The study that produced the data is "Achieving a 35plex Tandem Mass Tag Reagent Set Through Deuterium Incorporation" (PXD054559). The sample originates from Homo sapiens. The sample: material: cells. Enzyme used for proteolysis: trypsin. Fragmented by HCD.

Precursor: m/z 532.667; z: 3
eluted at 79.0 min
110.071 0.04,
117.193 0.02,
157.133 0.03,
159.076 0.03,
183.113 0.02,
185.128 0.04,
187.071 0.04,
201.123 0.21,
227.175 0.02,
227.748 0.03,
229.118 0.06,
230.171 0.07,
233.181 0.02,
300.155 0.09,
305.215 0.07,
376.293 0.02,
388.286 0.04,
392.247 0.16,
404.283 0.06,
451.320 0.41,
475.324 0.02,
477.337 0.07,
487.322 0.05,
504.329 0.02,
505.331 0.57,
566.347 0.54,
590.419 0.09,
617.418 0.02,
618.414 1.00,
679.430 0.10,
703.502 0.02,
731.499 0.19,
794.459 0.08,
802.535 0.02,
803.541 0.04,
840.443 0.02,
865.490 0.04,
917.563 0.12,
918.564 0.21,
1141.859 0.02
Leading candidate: (+304.21)-SLLLADLDK(+304.21) [99%]
Formula: C60[13C]14H128N12[15N]4O21
Calculated monoisotopic mass: 1594.9791 Da
Matched intensity: 86%
Bonds covered: 8 of 8
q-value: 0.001
Protein: Adenomatous polyposis coli protein (APC, P25054)
Taxon: Homo sapiens
Order not fixed by the main ion series: none
Peaks accounted for:
ion	m/z
b(3)	618.41
b(2)	505.33
y(2)	566.35
y(1)	451.32
int DL-CO	201.12
b(4)	731.50
b(1)	392.25
b(6)	917.56
y(3)	679.43
int LAD	300.16
a(3)	590.42
y(4)	794.46
cleaved tag	305.22
a(2)	477.34
int DL	229.12
b(2)-H2O	487.32
y(5)	865.49
int LA	185.13
int AD	187.07
int LA-CO	157.13
int AD-CO	159.08
int LL	227.18
b(5)	802.54
a(4)	703.50